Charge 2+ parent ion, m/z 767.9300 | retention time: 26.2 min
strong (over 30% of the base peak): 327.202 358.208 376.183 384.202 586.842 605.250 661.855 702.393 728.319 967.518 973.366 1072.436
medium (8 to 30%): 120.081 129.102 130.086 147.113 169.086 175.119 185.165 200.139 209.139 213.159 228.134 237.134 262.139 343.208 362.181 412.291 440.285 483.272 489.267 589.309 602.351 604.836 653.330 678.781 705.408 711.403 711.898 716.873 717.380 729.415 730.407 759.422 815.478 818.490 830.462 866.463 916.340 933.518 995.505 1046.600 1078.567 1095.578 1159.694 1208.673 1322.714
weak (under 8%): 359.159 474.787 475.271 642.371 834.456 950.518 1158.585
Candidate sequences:
#1 LVNLQHLDLLNN[Deamidated]K | 99%
PTMs: deamidation on N12 | Elemental formula: C68H115N19O21 | Matched intensity: 45% | Bonds covered: 12 of 12 | Protein's organism: Homo sapiens | Observed mass: 1533.845 Da | Stretches of unproven order: none
Matched peaks: 147.113 [y1]; 262.139 [y2]; 376.183 [y3]; 489.267 [y4]; 602.351 [y5]; 717.380 [y6]; 830.462 [y7]; 967.518 [y8]; 1095.578 [y9]; 1208.673 [y10]; 604.836 [y10 2+]; 1322.714 [y11]; 661.855 [y11 2+]; 711.403 [y12 2+]; 213.159 [b2]; 327.202 [b3]; 440.285 [b4]; 705.408 [b6]; 818.490 [b7]; 933.518 [b8]; 1046.600 [b9]; 1159.694 [b10]; 129.102 [y1-H2O]; 130.086 [y1-NH3]; 359.159 [y3-NH3]; 1078.567 [y9-NH3]; 702.393 [y12-H2O 2+]; 185.165 [a2]; 412.291 [a4]; 759.422 [p-NH3 2+]; 200.139 [int. NL-CO]; 228.134 [int. NL]

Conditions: This sample is of Homo sapiens origin. The sample: run type: fraction series; strain: HEK293; material: cells; fraction: 15. Enzyme used for proteolysis: trypsin. Dissociation method: HCD.